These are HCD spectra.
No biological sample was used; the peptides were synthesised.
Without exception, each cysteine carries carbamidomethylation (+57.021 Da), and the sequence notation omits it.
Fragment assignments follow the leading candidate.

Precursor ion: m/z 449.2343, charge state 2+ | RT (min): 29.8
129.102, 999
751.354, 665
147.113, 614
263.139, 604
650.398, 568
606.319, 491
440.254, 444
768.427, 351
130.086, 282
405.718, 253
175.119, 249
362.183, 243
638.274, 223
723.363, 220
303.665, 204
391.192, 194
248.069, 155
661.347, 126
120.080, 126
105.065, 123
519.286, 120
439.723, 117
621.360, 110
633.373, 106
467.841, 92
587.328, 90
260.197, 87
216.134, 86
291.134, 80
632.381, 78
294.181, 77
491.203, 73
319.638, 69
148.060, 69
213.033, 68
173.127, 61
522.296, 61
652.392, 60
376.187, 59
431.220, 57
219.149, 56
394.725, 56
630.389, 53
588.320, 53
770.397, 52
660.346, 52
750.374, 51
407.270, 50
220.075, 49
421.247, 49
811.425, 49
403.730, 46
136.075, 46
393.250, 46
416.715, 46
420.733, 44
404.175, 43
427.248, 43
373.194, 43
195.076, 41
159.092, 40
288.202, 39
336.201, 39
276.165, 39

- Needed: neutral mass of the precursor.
  Applying (m/z − 1.00728) × 2 yields 896.454 Da.

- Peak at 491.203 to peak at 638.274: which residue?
  With a residue mass of 147.068, phenylalanine (F) matches the gap of 147.071.

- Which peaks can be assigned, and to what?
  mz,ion
147.113,y1+ +K
260.197,y2+ +L
650.398,y5+ +SRF
405.718,y6++ +C
248.069,b2+ +SC
491.203,b4+ +SR
638.274,b5+ +F
319.638,b5++
751.354,b6+ +L
129.102,y1-H2O+
130.086,y1-NH3+
632.381,y5-H2O+
633.373,y5-NH3+
220.075,a2+
723.363,a6+
120.080,Imm-F

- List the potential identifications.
  * SCSRFLK [near certain, 98%]

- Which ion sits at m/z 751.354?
  The ion at m/z 751.354 is b6+, corresponding to the first 6 residues (SCSRFL), charge 1+.

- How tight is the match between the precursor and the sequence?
  The theoretical value, m/z 449.2342, yields a relative error of +0.3 ppm.